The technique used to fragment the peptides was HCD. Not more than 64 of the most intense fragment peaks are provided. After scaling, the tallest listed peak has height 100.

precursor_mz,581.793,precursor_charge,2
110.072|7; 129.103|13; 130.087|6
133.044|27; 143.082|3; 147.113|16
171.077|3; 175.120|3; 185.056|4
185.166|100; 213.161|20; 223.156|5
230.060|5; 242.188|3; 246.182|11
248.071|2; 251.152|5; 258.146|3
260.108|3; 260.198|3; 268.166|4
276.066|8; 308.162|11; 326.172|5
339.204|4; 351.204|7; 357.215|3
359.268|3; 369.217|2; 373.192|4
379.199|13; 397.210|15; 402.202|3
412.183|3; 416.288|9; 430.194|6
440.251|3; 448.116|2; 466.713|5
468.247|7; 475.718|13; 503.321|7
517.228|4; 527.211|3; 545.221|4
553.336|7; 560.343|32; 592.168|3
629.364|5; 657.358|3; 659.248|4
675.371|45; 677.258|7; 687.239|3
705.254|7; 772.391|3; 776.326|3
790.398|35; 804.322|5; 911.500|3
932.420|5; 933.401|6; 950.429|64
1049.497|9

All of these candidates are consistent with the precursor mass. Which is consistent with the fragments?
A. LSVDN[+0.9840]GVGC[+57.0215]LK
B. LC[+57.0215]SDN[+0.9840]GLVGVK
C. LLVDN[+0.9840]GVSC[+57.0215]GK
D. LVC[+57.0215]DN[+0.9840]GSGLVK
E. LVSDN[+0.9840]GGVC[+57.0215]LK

D; LVC[+57.0215]DN[+0.9840]GSGLVK.

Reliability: 99%
Ions assigned: 185.166 a2, 950.429 y9, 675.371 y7, 790.398 y8, 560.343 y6, 133.044 immonium C(cam), 213.161 b2, 147.113 y1, 129.103 y1-H2O, 475.718 y9²⁺, 246.182 y2, 416.288 y4, 1049.497 y10, 276.066 int C[+57.0215]D, 503.321 y5, 130.087 y1-NH3, 933.401 y9-NH3, 932.420 y9-H2O, 466.713 y9-H2O²⁺, 804.322 b8, 373.192 b3, 357.215 int SGLV, 657.358 y7-H2O, 359.268 y3, 260.108 int VC[+57.0215], 776.326 a8, 772.391 y8-H2O, 258.146 int SGL, 448.116 int C[+57.0215]DN[+0.9840]G, 248.071 int C[+57.0215]D-CO